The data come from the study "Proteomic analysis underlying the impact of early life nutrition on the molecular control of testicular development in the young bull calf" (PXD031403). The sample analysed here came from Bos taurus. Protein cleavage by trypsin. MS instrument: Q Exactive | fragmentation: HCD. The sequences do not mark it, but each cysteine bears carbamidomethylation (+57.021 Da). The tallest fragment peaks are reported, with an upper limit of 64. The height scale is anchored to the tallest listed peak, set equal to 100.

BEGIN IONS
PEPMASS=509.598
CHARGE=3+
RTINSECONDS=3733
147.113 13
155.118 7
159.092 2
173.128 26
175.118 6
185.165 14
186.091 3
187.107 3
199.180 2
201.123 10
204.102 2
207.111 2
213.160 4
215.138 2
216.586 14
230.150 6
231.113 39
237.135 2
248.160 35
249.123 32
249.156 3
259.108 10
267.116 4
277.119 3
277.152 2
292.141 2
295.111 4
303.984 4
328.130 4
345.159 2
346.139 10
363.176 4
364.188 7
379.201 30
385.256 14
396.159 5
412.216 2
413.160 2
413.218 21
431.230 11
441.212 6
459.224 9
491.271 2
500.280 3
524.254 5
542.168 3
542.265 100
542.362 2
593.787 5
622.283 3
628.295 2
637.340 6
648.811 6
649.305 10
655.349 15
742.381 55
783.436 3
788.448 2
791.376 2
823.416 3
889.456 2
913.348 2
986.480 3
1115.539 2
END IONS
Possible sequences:
- LVQAEYWHDPIR | fairly high, 90%
Modified residues: none | Explained intensity: 13% | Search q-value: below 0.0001 | From protein: Palmitoyl-protein thioesterase 1 (PPT1, P45478) | Protein positions: 180-191 | Neutral mass: 1525.772 Da | Residues the ladder does not order: L1-V2, P10-I11
Peaks accounted for: 159.092: immonium W | 175.118: y1 | 185.165: a2 | 213.160: b2 | 385.256: y3 | 412.216: y6^2 | 500.280: y4 | 593.787: y9^2 | 637.340: y5 | 648.811: y10-18^2 | 649.305: y10-17^2 | 823.416: y6 | 986.480: y7 | 1115.539: y8
Probably co-isolated: EFSIYMTK (2+), giving 147.113: y1 | 248.160: y2 | 277.119: b2 | 379.201: y3 | 542.265: y4 | 655.349: y5 | 742.381: y6